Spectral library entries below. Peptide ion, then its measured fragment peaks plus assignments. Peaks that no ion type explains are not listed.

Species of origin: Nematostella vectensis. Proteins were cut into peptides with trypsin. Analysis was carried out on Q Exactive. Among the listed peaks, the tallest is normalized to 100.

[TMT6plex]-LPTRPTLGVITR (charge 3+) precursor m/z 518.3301
112.087: 21.8 = imm. R-NH3
158.092: 23.4 = y1-NH3+
171.112: 14.3 = internal LG
175.118: 100.0 = y1+
181.097: 5.8 = internal PT-H2O
199.107: 10.6 = internal PT
230.169: 96.3 = cleaved tag
259.139: 13.8 = y2-NH3+
276.166: 6.5 = y2+
315.258: 22.4 = a1+
343.253: 71.0 = b1+
372.223: 5.7 = y3-NH3+
389.248: 9.5 = y3+
523.343: 5.5 = b3-H2O+
541.351: 12.7 = b3+
545.339: 28.7 = y5+
658.426: 15.1 = y6+
669.458: 6.6 = a4+
680.427: 20.6 = b4-NH3+
697.453: 27.6 = b4+
759.469: 8.9 = y7+
856.522: 49.9 = y8+
878.524: 24.9 = b6-NH3+
1065.658: 18.7 = b8+
1136.731: 37.0 = a9+
1164.727: 34.2 = b9+
1193.695: 12.9 = y11-NH3+
1210.724: 27.1 = y11+
1249.816: 10.9 = a10+
1277.811: 17.5 = b10+
Match confidence: 99%